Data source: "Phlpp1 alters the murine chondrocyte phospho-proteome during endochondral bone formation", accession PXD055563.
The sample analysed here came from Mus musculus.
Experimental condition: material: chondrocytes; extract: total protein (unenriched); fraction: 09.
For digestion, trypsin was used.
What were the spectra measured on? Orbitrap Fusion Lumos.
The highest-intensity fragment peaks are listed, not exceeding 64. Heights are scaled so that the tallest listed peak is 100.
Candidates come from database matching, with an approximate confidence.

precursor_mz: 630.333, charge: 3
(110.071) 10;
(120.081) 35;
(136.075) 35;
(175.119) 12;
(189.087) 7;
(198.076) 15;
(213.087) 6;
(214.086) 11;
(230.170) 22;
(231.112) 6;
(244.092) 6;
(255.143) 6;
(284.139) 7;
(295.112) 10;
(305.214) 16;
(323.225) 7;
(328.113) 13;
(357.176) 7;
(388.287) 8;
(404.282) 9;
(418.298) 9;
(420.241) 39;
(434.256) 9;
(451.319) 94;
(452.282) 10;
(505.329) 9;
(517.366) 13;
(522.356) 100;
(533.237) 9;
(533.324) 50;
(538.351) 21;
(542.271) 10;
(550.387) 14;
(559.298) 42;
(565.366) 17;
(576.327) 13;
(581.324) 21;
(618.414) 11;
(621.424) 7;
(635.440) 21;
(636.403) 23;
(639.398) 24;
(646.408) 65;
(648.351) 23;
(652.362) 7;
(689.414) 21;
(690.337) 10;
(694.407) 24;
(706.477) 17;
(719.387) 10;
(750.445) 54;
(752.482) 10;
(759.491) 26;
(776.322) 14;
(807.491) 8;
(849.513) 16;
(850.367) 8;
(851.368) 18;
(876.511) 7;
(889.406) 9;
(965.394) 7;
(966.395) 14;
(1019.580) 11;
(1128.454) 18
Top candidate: TSMNVNEIFM[Oxidation]AIAK[TMTpro] - near certain, 99%
Modifications: oxidation on M10 and a TMTpro tag on K14
Molecular formula: C76[13C]7H138N18[15N]2O25S2
Calculated mass: 1887.9759 Da
Bonds covered: 8 of 13
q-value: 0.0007
From protein: Ras-related protein Rab-5A (Rab5a, Q9CQD1)
Location: 166-179
Species: Mus musculus
Measured neutral mass: 1887.977 Da
Stretches of unproven order: T1-S2, M3-V5, N6-E7, F9-M10
Identified fragments: 522.356 is y2; 451.319 is y1; 120.081 is imm(F); 635.440 is y3; 706.477 is y4; 305.214 is cleaved tag; 776.322 is b7; 618.414 is y3-NH3; 533.237 is b5; 505.329 is y2-NH3; 889.406 is b8; 357.176 is internal-NEI; 189.087 is b2